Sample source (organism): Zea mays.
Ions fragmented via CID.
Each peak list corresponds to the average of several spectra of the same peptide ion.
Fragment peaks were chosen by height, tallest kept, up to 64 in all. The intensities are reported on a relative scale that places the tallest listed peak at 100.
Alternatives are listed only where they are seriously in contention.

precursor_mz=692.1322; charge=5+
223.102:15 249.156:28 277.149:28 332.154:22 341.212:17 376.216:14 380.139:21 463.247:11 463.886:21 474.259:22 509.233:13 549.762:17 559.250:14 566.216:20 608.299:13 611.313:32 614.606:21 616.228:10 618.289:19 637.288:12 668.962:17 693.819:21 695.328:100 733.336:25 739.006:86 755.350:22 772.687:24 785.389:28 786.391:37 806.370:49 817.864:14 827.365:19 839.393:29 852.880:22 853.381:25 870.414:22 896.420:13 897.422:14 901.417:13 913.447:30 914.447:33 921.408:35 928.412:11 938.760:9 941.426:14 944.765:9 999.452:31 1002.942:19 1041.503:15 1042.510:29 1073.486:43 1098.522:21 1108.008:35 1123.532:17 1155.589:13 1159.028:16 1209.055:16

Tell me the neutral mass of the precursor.
The m/z less the proton mass (1.00728), all multiplied by 5, is 3455.625 Da.

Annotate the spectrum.
249.156	a2
277.149	b2
376.216	b3
380.139	int(SYE)
463.247	b4
463.886	y12+++
474.259	y4
549.762	y9++
566.216	int(SYEW)
608.299	b5-H2O
611.313	y5
614.606	y16+++
618.289	y10++
668.962	y17+++
695.328	y12++
739.006	y19+++
755.350	b6
772.687	y20+++
806.370	y21+++
839.393	y22+++
852.880	y15++
853.381	y7-NH3
870.414	y7
901.417	y23+++
921.408	y16++
941.426	b7
999.452	y8
1002.942	y17++
1098.522	y9
1108.008	y19++
1123.532	b9-H2O
1209.055	y21++

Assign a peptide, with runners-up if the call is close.
LYVSYEWVTTPLYHAEDPGHVEC[+57.0215]VHGIER
Confidence: very strong

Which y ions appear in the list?
y4, y5, y7, y8, y9, y10, y12, y15, y16, y17, y19, y20, y21, y22 and y23.

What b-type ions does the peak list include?
b2, b3, b4, b6 and b7.

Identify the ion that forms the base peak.
What appears at m/z 695.328 is y12++, namely the last 12 residues (PGHVECVHGIER), charge 2+.

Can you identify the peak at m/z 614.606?
Ion: y16+++. m/z: 614.606. Corresponds to the last 16 residues (HAEDPGHVECVHGIER), charge 3+.